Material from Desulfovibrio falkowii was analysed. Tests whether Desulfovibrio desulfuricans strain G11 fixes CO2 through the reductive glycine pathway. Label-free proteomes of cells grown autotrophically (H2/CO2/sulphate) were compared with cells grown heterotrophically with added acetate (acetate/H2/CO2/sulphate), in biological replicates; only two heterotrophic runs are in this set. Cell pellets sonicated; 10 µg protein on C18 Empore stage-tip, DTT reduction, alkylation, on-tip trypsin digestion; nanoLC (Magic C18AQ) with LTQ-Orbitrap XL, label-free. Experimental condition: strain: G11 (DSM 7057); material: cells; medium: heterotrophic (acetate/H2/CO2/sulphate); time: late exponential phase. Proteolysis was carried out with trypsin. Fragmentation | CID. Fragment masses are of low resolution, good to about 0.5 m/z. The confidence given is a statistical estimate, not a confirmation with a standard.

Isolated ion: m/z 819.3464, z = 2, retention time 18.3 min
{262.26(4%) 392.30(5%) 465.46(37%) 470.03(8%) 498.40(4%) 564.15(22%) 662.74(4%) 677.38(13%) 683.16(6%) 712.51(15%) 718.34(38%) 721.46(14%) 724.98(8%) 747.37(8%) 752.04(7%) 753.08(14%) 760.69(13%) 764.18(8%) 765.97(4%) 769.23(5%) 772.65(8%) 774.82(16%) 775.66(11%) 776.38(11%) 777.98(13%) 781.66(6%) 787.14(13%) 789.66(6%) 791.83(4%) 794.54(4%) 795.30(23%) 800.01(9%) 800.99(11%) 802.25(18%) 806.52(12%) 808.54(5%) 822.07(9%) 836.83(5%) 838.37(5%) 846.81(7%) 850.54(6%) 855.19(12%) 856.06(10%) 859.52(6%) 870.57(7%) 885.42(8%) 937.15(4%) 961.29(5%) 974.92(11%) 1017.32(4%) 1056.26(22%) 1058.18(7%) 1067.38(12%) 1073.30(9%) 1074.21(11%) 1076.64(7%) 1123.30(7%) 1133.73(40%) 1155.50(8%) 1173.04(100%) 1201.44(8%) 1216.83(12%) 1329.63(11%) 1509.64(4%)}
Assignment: DSC(+71.04)QGDSGGPVVC(+71.04)SGK (99%)
Elemental formula: C63H104N20O27S2 | Share of listed intensity explained: 28% | Cleavages seen: 7 of 15
Matched peaks: y(4) = 465.46, y(5) = 564.15, b(6) = 677.38, y(14)^2 = 718.34, b(7)-17 = 747.37, y(15)-18^2 = 753.08, y(7) = 760.69, a(9) = 850.54, y(11) = 1076.64, y(12) = 1133.73, b(12)-18 = 1155.50, b(13)-18 = 1329.63